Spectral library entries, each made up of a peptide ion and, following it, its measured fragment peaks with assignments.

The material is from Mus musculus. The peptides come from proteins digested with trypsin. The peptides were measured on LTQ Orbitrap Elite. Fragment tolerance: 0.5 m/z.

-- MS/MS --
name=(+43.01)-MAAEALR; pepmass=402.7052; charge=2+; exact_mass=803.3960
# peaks
147.15 ... 6 "a1"
174.24 ... 3
175.04 ... 20 "b1 or y1"
185.30 ... 4
213.10 ... 4
246.27 ... 9 "b2"
288.27 ... 7 "y2"
289.33 ... 16 "a3"
307.23 ... 7
309.23 ... 5
316.09 ... 6
317.16 ... 16 "b3"
335.20 ... 3
357.13 ... 3
359.26 ... 11 "y3"
367.20 ... 6
374.19 ... 7
375.24 ... 8
381.25 ... 51
382.20 ... 5
384.23 ... 13
385.26 ... 100
386.15 ... 9
387.78 ... 5
389.86 ... 3
390.70 ... 3
392.90 ... 6
393.96 ... 19 "precursor-H2O++"
395.95 ... 4
433.30 ... 6
446.43 ... 7 "b4"
478.98 ... 4
488.47 ... 36 "y4"
497.29 ... 14
502.50 ... 7
517.23 ... 5 "b5"
559.40 ... 16 "y5"
588.45 ... 4
630.41 ... 34 "y6"
631.41 ... 6 "y6 13C"
Estimated confidence: 0.90